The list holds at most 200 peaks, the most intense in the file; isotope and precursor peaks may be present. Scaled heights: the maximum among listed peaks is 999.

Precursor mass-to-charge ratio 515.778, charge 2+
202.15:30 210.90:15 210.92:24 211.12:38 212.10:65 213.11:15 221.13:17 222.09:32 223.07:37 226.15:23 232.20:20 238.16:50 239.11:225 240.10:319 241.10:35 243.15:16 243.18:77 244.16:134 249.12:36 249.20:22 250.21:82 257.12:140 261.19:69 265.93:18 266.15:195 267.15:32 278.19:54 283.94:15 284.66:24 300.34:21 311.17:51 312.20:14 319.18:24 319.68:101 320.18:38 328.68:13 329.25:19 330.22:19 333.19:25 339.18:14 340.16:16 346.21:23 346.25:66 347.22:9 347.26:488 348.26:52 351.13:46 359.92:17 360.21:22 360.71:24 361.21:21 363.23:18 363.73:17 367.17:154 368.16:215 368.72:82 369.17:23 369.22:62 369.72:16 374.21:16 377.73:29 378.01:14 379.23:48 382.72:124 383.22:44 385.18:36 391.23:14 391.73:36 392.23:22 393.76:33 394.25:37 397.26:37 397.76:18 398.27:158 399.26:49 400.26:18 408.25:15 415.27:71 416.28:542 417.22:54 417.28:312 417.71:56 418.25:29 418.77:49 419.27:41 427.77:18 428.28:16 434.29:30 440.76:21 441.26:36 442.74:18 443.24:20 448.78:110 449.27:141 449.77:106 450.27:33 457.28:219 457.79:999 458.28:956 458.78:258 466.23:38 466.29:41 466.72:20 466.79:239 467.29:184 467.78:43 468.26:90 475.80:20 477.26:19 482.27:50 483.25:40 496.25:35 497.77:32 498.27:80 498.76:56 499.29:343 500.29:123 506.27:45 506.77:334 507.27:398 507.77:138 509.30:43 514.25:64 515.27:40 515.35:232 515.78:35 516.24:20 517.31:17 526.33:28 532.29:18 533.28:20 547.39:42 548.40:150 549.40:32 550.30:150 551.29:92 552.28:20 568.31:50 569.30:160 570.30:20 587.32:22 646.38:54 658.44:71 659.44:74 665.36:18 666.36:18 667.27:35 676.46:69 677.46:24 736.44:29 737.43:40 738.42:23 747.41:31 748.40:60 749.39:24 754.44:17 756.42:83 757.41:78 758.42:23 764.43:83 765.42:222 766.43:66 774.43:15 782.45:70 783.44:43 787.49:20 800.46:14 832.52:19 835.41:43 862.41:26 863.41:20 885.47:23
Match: no confident match

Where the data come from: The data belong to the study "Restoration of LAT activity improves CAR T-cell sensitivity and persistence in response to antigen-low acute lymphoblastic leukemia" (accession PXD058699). Sample organism: Homo sapiens. The proteins were cleaved with trypsin. Instrument: Q Exactive HF-X (fragmentation by HCD).